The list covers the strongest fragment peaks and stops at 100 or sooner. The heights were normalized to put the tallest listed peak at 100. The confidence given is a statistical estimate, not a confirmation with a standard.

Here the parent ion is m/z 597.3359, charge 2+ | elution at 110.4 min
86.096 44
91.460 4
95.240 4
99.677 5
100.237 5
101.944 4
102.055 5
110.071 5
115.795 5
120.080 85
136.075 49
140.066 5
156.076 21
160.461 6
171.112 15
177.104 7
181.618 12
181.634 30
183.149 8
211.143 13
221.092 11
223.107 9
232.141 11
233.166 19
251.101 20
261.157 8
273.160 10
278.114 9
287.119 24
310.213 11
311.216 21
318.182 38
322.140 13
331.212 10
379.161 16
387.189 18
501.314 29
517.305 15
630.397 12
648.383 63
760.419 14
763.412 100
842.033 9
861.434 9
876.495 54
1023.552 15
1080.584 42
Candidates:
1) IGFLDFGIVGR	99%
PTMs: none; Bond coverage: 8 of 10; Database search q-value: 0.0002; Neutral mass: 1192.657 Da; Stretches of unproven order: G7-I8, G10-R11
Peak annotations: y2 (232.141), y3 (331.212), y5 (501.314), y6 (648.383), y7 (763.412), y8 (876.495), y10 (1080.584), b2 (171.112), b3 (318.182), Imm-L/I (86.096), Imm-F (120.080)

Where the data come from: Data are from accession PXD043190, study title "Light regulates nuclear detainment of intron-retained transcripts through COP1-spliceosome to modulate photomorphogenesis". Species of origin: Arabidopsis thaliana. Enzyme used for proteolysis: trypsin. Fragment spectra were generated by HCD and measured on Orbitrap Fusion.